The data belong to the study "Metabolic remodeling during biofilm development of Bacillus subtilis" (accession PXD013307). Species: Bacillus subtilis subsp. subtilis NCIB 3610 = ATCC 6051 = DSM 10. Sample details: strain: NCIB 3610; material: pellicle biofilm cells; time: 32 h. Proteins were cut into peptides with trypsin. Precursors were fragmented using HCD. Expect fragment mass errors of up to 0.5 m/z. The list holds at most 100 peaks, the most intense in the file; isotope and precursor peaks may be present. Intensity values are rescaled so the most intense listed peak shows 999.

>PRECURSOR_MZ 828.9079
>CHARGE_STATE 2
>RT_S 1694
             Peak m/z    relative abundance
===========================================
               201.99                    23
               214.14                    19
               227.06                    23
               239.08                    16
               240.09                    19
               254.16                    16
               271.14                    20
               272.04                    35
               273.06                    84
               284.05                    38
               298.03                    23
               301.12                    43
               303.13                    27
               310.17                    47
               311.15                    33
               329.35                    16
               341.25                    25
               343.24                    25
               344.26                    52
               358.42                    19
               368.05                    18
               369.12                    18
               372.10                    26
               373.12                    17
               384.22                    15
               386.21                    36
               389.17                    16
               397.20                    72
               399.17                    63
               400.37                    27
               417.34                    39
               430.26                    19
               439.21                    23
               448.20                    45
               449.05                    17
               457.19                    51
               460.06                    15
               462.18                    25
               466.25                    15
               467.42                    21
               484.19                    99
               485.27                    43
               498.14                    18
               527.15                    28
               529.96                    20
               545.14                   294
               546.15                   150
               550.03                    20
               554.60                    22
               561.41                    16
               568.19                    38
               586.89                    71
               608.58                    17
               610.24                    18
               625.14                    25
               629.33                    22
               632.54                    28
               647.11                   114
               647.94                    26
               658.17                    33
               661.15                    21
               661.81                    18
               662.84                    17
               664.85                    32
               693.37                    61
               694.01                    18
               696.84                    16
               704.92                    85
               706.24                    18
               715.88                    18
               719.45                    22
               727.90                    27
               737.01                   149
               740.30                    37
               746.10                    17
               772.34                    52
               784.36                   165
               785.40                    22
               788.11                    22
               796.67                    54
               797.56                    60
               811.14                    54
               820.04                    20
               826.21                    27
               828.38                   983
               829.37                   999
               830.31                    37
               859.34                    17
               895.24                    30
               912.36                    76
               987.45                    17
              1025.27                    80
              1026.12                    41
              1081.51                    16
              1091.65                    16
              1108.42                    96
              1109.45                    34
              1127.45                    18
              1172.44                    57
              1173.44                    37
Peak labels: y2 at 310.17 | y3 at 397.20 | y4 at 484.19 | y5 at 647.11 | y6 at 784.36 | y7 at 912.36 | y9 at 1172.44 | y9^2+ at 586.89 | y11^2+ at 664.85 | y12^2+ at 693.37 | y13^2+ at 737.01 | y14^2+ at 772.34 | b3 at 272.04 | b5 at 386.21 | b6 at 485.27 | y4-H2O at 466.25 | y5-H2O at 629.33 | b3-H2O at 254.16 | b5-H2O at 368.05 | a4 at 301.12 | a6 at 457.19 | y5 isotope at 647.94 | y6 isotope at 785.40
Peptide: LASGGVM(ox)LQHYSSYK - confident
PTMs: oxidation on M7
Molecular formula: C73H113N19O23S
Explained intensity: 23%
Backbone bonds with an ion: 12 of 14
Source protein: N-acetyl-S-alkylcysteine monooxygenase (cmoO, O34846)
Protein's organism: Bacillus subtilis
Observed mass: 1655.801 Da
Residues whose order the peaks leave open: M7-L8, Y14-K15